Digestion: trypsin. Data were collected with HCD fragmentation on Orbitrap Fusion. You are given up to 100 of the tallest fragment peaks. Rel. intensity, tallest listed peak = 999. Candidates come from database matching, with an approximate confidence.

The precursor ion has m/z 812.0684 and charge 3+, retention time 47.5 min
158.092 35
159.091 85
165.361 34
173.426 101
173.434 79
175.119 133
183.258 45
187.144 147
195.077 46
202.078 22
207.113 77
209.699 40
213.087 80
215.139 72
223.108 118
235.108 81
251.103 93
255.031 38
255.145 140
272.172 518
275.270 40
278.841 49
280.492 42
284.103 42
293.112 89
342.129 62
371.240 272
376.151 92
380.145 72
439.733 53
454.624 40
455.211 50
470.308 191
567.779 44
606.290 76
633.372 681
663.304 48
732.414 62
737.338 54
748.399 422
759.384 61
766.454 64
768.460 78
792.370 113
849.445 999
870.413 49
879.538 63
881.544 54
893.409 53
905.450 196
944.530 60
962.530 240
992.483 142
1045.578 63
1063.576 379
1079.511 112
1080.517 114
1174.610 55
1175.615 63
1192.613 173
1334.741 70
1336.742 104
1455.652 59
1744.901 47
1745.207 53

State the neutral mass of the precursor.
M = (m/z − 1.00728) × 3 = 2433.183 Da.

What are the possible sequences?
FSQKDWLSSYETLTDYVVPR - high

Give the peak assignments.
| m/z | ion |
|---|---|
| 158.092 | y1-17 |
| 159.091 | immonium W |
| 175.119 | y1 |
| 187.144 | TL-28 internal |
| 207.113 | a2 |
| 215.139 | TL internal |
| 223.108 | SY-28 internal |
| 235.108 | b2 |
| 251.103 | SY internal |
| 255.145 | y2-17 |
| 272.172 | y2 |
| 293.112 | YE internal |
| 371.240 | y3 |
| 380.145 | SYE internal |
| 470.308 | y4 |
| 606.290 | b5 |
| 633.372 | y5 |
| 748.399 | y6 |
| 792.370 | b6 |
| 849.445 | y7 |
| 905.450 | b7 |
| 962.530 | y8 |
| 992.483 | b8 |
| 1063.576 | y9 |
| 1079.511 | b9 |
| 1080.517 | b9 isotope |
| 1174.610 | y10-18 |
| 1175.615 | y10-18 isotope |
| 1192.613 | y10 |
| 1455.652 | b12-17 |

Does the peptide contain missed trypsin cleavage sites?
Yes, 1; the enzyme did not cut after K4.

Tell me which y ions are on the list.
y1, y2, y3, y4, y5, y6, y7, y8, y9 and y10.

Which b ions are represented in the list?
b2, b5, b6, b7, b8 and b9.

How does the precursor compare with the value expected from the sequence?
A theoretical m/z of 812.0690 puts the error at -0.8 ppm.